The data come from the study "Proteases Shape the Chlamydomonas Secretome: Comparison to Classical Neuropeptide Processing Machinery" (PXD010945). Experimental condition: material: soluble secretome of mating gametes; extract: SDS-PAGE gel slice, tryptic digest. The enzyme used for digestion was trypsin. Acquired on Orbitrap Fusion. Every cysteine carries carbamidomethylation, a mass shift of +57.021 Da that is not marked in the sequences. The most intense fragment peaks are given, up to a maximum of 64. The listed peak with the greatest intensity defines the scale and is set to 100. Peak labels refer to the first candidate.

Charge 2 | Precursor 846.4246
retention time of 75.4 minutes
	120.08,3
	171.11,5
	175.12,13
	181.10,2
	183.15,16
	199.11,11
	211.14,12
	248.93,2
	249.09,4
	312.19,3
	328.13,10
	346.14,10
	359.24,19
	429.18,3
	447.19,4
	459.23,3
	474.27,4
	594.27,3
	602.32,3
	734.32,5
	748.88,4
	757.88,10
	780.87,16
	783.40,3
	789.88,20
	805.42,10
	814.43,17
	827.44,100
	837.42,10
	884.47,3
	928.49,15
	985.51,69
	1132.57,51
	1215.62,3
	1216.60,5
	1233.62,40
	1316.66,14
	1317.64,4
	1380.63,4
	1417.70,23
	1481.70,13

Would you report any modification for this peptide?
Yes. To be listed: oxidation on M4.

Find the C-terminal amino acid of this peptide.
Residue: arginine (R).

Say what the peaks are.
175.12 -> y1 +R | 359.24 -> y3 +AL | 474.27 -> y4 +D | 602.32 -> y5 +Q | 827.44 -> y7 +PQ | 928.49 -> y8 +T | 985.51 -> y9 +G | 1132.57 -> y10 +F | 1233.62 -> y11 +T | 1481.70 -> y13 +TM(ox) | 789.88 -> y14 2+ +P | 211.14 -> b2 +IP | 312.19 -> b3 +T | 459.23 -> b4 +M(ox) | 1215.62 -> y11-H2O | 1216.60 -> y11-NH3 | 1316.66 -> y12-CH4SO | 1417.70 -> y13-CH4SO | 757.88 -> y14-CH4SO 2+ | 780.87 -> y14-H2O 2+ | 183.15 -> a2 | 814.43 -> precursor-CH4SO 2+ | 837.42 -> precursor-H2O 2+ | 171.11 -> PT-CO internal | 181.10 -> PT-H2O internal | 199.11 -> PT internal | 249.09 -> TM(ox) internal | 328.13 -> PTM(ox)-H2O internal | 346.14 -> PTM(ox) internal | 447.19 -> PTM(ox)T internal | 120.08 -> imm F

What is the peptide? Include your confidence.
  IPTM(ox)TFGTPQQDALR, 0.99

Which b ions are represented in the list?
b2, b3 and b4.

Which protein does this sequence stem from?
Poly A polymerase head domain-containing protein (CHLRE_17g726100v5, A0A2K3CQM2), residues 235 to 249.